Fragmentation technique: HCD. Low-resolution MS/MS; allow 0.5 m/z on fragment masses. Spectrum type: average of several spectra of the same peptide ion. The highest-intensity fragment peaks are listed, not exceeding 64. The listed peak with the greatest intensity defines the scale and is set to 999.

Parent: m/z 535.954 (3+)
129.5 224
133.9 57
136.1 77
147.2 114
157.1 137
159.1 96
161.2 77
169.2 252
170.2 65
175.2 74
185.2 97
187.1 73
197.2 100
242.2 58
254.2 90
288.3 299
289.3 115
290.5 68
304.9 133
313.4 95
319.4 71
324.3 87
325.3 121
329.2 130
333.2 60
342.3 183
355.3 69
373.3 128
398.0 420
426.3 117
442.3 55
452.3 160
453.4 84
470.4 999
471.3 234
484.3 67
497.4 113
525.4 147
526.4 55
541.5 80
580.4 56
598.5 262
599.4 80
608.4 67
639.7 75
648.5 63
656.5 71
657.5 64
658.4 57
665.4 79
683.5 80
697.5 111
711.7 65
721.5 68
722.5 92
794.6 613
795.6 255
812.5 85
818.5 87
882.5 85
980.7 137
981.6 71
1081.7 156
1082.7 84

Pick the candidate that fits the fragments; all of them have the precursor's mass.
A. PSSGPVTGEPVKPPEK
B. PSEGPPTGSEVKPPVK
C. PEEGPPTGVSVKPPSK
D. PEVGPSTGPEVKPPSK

It is A, PSSGPVTGEPVKPPEK. Match counts for b and y ions: 20 for A, 5 for B, 1 for C and 1 for D.

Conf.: 99%
Annotated peaks:
147.2	y1
373.3	y3
187.1	y3(2+)
470.4	y4
598.5	y5
697.5	y6
794.6	y7
980.7	y9
1081.7	y10
541.5	y10(2+)
639.7	y12(2+)
711.7	y14(2+)
185.2	b2
329.2	b4
426.3	b5
525.4	b6
683.5	b8
342.3	b8(2+)
812.5	b9
355.3	y3-18
452.3	y4-18
580.4	y5-18
254.2	b3-18
665.4	b8-18
333.2	b8-18(2+)
721.5	b15-18(2+)
157.1	a2
497.4	a6
398.0	b9-18(2+) or y7(2+)
471.3	y4+i
526.4	b6+i
599.4	y5+i
795.6	y7+i
981.6	y9+i
1082.7	y10+i